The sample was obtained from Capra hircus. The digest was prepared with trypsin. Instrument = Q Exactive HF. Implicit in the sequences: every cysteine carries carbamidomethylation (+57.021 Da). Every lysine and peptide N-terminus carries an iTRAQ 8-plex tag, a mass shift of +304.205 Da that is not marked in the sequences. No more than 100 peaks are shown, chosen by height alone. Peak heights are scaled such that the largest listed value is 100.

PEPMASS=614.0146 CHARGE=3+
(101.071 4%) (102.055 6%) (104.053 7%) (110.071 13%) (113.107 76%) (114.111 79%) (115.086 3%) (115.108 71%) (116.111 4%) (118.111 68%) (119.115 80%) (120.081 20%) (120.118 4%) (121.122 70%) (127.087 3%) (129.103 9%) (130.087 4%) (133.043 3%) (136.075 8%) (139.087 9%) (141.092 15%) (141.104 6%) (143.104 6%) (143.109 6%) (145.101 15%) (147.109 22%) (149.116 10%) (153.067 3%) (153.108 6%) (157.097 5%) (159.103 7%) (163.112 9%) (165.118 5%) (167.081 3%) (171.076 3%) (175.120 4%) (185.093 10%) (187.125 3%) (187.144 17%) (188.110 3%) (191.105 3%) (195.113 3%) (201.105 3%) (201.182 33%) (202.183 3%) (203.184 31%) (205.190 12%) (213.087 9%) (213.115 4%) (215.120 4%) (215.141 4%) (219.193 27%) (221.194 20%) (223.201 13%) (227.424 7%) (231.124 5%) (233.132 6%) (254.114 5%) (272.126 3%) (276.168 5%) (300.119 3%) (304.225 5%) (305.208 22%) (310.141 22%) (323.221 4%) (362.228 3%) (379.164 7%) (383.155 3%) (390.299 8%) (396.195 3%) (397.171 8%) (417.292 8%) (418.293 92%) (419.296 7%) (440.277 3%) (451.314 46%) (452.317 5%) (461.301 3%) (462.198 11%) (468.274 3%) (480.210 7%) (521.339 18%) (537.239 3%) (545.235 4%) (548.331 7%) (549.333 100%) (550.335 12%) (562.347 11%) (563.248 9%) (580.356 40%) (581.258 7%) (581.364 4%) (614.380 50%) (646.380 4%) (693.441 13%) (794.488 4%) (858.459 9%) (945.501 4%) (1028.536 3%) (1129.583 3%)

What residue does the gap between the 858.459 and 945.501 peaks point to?
It works out to 87.042, which fits serine (S) (residue mass 87.032).

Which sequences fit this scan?
LMPPDSTTIEK 0.99

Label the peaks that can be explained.
imm E: 102.055
imm M: 104.053
reporter ion: 113.107
reporter ion: 114.111
reporter ion: 115.108
reporter ion: 116.111
reporter ion: 118.111
reporter ion: 119.115
reporter ion: 120.118
reporter ion: 121.122
int. PDS: 300.119
whole tag: 305.208
a1: 390.299
int. PPDS: 397.171
b1: 418.293
b1+i: 419.296
y1: 451.314
y1+i: 452.317
a2: 521.339
b2: 549.333
b2+i: 550.335
y2-18: 562.347
y2: 580.356
y2+i: 581.364
b3: 646.380
y3: 693.441
y4: 794.488
b5: 858.459
b6: 945.501
b7-18: 1028.536
b8-18: 1129.583

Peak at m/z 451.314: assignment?
At m/z 451.314 the ion is y1, which denotes the last residue (K), charge 1+.